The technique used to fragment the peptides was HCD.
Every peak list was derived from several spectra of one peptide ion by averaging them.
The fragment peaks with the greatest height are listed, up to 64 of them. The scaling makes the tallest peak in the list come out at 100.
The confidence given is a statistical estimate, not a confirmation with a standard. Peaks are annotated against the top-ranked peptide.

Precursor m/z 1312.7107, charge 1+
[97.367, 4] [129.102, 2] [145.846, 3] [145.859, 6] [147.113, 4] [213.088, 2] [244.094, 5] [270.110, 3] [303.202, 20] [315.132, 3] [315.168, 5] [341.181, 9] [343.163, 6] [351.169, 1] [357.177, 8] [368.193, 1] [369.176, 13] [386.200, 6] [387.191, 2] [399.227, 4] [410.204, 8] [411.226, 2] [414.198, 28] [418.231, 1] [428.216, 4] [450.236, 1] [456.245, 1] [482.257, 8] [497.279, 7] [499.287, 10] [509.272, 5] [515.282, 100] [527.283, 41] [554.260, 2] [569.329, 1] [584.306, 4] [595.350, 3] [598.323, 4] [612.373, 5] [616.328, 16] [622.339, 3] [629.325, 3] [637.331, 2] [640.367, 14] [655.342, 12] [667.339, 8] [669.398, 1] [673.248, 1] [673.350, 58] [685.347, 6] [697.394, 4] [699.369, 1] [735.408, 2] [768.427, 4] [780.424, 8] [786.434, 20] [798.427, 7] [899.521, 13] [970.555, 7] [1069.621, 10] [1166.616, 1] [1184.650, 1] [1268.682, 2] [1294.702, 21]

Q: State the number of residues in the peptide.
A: It has 14 residues.

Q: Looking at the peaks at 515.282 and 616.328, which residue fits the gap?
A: Gap: 101.046 | Match: threonine (T) | Residue mass: 101.048

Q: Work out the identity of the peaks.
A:
147.11 y1+
303.20 y3+
418.23 y4+
515.28 y5+
616.33 y6+
673.35 y7+
786.43 y8+
899.52 y9+
970.56 y10+
1069.62 y11+
1184.65 y12+
244.09 b3+
343.16 b4+
414.20 b5+
527.28 b6+
640.37 b7+
697.39 b8+
798.43 b9+
1166.62 b13+
129.10 y1-H2O+
655.34 y7-H2O+
768.43 y8-H2O+
780.42 b9-H2O+
315.17 a4+
386.20 a5+
499.29 a6+
612.37 a7+
669.40 a8+
1294.70 precursor-H2O+
213.09 int(PD)
270.11 int(PDG)
357.18 int(ADVA)
369.18 int(PDGV)
399.23 int(DVAL)

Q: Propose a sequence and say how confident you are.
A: GADVALIGTPDGVK
Estimated probability: 0.99